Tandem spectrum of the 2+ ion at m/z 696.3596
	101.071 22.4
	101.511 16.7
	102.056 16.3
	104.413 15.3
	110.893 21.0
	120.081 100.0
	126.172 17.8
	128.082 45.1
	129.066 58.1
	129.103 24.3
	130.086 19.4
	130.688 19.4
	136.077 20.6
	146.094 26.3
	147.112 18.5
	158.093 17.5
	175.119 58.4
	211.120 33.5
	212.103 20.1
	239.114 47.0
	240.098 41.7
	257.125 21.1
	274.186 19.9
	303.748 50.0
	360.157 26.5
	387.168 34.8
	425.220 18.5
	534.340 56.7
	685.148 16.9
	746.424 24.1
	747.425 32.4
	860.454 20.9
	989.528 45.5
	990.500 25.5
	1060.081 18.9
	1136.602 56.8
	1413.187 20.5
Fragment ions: 101.07 a1 | 120.08 immonium F | 129.07 internal GA | 158.09 y1-NH3 | 175.12 y1 | 212.10 internal NP | 239.11 b2-H2O | 240.10 b2-NH3 | 257.13 b2 | 274.19 y2 | 360.16 internal PDF | 387.17 b3-NH3 | 534.34 y4 | 746.42 y6 | 860.45 y7
Interpretation: QQFGANPDFIVR (prob. 99%)
Elemental formula: C63H94N18O18 | Theoretical neutral mass: 1390.6993 Da | Explained intensity: 50% | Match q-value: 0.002 | Protein's organism: Drosophila melanogaster | Order not fixed by the main ion series: F3-A5, P7-D8, F9-I10

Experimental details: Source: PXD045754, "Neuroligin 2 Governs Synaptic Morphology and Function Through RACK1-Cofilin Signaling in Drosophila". Taxon: Drosophila melanogaster. Enzyme used for proteolysis: trypsin. How were the spectra acquired? On Q Exactive, using HCD.